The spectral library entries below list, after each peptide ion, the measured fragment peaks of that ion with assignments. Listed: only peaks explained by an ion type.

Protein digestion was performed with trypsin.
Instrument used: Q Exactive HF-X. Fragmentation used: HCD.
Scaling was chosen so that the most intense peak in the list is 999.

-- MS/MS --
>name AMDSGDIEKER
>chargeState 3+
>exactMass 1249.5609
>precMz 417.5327
|| Peak m/z || norm. int. || ion ||
|| 102.056 || 69 || Imm-E ||
|| 104.055 || 206 || Imm-M ||
|| 175.073 || 295 || internal DS-CO ||
|| 175.091 || 888 || a2 ||
|| 175.120 || 281 || y1 ||
|| 185.057 || 64 || internal DS-H2O ||
|| 201.127 || 92 || internal DI-CO ||
|| 203.068 || 155 || internal DS ||
|| 203.087 || 176 || b2 ||
|| 229.120 || 54 || internal DI ||
|| 242.080 || 103 || internal DSG-H2O ||
|| 247.078 || 107 || internal MD ||
|| 260.091 || 100 || internal DSG ||
|| 304.165 || 109 || y2 ||
|| 337.700 || 132 || y5^2 ||
|| 375.120 || 240 || internal DSGD ||
|| 395.214 || 96 || y6^2 ||
|| 423.726 || 332 || y7^2 ||
|| 432.263 || 242 || y3 ||
|| 467.241 || 696 || y8^2 ||
|| 515.750 || 187 || y9-H2O^2 ||
|| 524.756 || 999 || y9^2 ||
|| 543.296 || 49 || y4-H2O ||
|| 561.306 || 444 || y4 ||
|| 590.276 || 142 || y10^2 ||
|| 674.392 || 288 || y5 ||
|| 789.415 || 117 || y6 ||
|| 846.444 || 292 || y7 ||
|| 1048.510 || 45 || y9 ||
Est. probability: 99%

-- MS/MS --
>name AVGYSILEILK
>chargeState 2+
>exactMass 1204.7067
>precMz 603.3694
|| Peak m/z || norm. int. || ion ||
|| 129.104 || 54 || y1-H2O ||
|| 130.088 || 26 || y1-NH3 ||
|| 136.078 || 182 || Imm-Y ||
|| 143.120 || 999 || a2 ||
|| 147.115 || 59 || y1 ||
|| 171.115 || 397 || b2 ||
|| 193.100 || 142 || internal GY-CO ||
|| 201.126 || 16 || internal SI ||
|| 221.095 || 36 || internal GY ||
|| 228.138 || 172 || b3 ||
|| 243.136 || 31 || internal LE ||
|| 260.200 || 61 || y2 ||
|| 290.118 || 17 || internal GYS-H2O ||
|| 308.129 || 31 || internal GYS ||
|| 314.212 || 18 || internal SIL ||
|| 356.222 || 51 || internal ILE ||
|| 363.207 || 77 || a4 ||
|| 373.286 || 78 || y3 ||
|| 391.203 || 13 || b4 ||
|| 421.215 || 19 || internal GYSI ||
|| 443.256 || 74 || internal SILE ||
|| 469.308 || 19 || internal ILEI ||
|| 502.330 || 82 || y4 ||
|| 509.309 || 14 || y9-H2O^2 ||
|| 615.415 || 138 || y5 ||
|| 728.502 || 93 || y6 ||
|| 815.535 || 319 || y7 ||
|| 978.605 || 81 || y8 ||
|| 1017.615 || 16 || y9-H2O ||
|| 1035.622 || 600 || y9 ||
Est. probability: 99%